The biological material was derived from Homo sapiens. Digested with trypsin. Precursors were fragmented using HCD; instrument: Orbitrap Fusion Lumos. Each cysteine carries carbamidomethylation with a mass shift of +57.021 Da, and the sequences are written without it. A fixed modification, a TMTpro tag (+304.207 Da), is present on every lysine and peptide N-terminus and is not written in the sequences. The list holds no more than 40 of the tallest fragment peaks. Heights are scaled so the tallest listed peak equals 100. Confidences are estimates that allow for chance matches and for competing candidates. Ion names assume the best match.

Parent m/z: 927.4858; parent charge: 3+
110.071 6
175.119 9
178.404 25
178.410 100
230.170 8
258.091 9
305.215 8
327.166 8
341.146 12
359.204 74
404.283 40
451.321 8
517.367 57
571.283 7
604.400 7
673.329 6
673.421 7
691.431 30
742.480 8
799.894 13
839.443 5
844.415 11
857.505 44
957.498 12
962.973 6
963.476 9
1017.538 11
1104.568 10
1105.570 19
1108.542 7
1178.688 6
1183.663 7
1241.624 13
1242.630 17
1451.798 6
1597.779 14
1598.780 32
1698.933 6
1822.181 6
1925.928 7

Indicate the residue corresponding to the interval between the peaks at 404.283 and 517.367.
The separation is 113.084, consistent with leucine or isoleucine (L/I) at residue mass 113.084.

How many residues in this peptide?
Residue count: 22.

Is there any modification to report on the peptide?
None.

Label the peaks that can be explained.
{"y1 +R": 175.119, "y3 +PS": 359.204, "y5 +PD": 571.283, "y8 +TAT": 844.415, "y9 +L": 957.498, "y10 +F": 1104.568, "y11 +H": 1241.624, "y14 +PCV": 1597.779, "b1 +V": 404.283, "b2 +L": 517.367, "b4 +PQ": 742.480, "b5 +D": 857.505, "b8 +PTQ": 1183.663, "internal PC": 258.091, "internal PTQ": 327.166, "internal PQD": 341.146, "immonium H": 110.071, "whole tag": 305.215, "y11 13C": 1242.630}

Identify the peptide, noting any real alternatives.
VLPQDPTQPCVHFLTATPDPSR
Certainty: 99%

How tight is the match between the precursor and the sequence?
Theory gives m/z 927.4835; the error is then +2.4 ppm.

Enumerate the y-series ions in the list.
y1, y3, y5, y8, y9, y10, y11 and y14.

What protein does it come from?
Secernin-2 (SCRN2, Q96FV2), residues 292 to 313.